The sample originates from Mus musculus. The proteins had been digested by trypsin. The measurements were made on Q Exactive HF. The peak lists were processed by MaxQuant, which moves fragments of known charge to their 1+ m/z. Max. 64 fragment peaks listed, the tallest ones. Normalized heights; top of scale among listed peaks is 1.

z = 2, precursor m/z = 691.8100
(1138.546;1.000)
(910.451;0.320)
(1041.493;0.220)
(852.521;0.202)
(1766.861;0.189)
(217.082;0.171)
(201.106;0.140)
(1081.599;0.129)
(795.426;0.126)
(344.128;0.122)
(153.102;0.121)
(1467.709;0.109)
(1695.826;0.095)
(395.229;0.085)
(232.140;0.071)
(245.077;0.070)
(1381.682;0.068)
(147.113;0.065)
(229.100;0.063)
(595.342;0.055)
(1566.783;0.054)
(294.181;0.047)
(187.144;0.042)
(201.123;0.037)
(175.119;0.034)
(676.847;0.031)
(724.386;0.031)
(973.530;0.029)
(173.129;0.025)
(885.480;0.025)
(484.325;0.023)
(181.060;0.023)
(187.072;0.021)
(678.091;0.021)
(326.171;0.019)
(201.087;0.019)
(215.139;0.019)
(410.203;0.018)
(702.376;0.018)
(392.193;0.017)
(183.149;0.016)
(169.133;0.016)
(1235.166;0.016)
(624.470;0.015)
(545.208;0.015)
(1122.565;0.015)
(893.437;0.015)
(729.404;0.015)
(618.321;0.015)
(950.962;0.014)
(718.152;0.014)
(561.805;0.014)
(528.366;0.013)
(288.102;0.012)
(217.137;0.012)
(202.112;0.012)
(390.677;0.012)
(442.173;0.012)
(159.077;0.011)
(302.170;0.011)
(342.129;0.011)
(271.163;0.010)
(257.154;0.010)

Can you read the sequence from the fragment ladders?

The 2+ precursor at m/z 691.8100 corresponds to a neutral mass of 1381.605 Da.

y series, read from the C-terminus, beginning at water plus a proton (19.018):
y1 147.113: +128.095 = K
y2 294.181: +147.068 = F
y3 395.229: +101.048 = T
y5 595.342: +200.113 = a gap consistent with L/I + S, or T + V
y6 724.386: +129.044 = E
y7 795.426: +71.040 = A
y8 910.451: +115.025 = D
y9 1041.493: +131.042 = M
y10 1138.546: +97.053 = P
Final y -> MH+: 244.07 = a gap consistent with D + E

b-ion series, N-terminus onward, starting at 1.007 (a proton):
b2 245.077: +244.070 = a gap consistent with D + E, or M(+15.99) + P
b3 342.129: +97.052 = P

Reading, N- to C-terminus: [244.070 Da]PMDAE[200.113 Da]TFK (unresolved stretches are given as masses).

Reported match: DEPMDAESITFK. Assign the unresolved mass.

244.070 Da is DE, whose residues add up to 244.070.
200.113 Da is SI, whose residues add up to 200.116.
The whole peptide comes to 1381.607 Da, against 1381.605 measured.

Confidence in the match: secure, 99%
Marked peaks: 147.113: y1 +K | 294.181: y2 +F | 395.229: y3 +T | 595.342: y5 +SI | 724.386: y6 +E | 795.426: y7 +A | 910.451: y8 +D | 1041.493: y9 +M | 1138.546: y10 +P | 245.077: b2 +DE | 342.129: b3 +P | 217.082: a2 | 159.077: int. DA-CO | 173.129: int. SI-CO | 187.072: int. DA | 187.144: int. IT-CO | 201.087: int. AE | 201.106: int. PM-CO | 201.123: int. SI | 215.139: int. IT | 229.100: int. PM | 302.170: int. SIT | 344.128: int. PMD